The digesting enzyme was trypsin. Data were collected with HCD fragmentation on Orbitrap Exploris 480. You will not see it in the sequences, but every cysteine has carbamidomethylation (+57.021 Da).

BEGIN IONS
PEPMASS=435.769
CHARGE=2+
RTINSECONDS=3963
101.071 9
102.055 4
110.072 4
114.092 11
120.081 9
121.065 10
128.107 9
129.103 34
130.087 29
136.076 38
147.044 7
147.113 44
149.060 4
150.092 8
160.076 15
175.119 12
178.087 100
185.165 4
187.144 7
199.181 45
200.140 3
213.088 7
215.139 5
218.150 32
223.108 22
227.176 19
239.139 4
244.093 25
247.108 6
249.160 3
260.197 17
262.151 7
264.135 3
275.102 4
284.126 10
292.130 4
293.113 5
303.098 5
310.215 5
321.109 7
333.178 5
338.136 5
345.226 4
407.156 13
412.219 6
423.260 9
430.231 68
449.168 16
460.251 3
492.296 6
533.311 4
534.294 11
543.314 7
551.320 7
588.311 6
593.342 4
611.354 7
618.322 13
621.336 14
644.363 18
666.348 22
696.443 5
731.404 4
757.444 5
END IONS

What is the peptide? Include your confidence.
#1 LLTIPDAK, 0.99

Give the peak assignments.
* 129.10 = y1-H2O+
* 130.09 = y1-NH3+
* 147.11 = y1+
* 199.18 = a2+
* 200.14 = y2-H2O+
* 218.15 = y2+
* 227.18 = b2+
* 284.13 = int. PDA
* 310.22 = b3-H2O+
* 333.18 = y3+
* 412.22 = y4-H2O+
* 430.23 = y4+
* 543.31 = y5+
* 644.36 = y6+
* 757.44 = y7+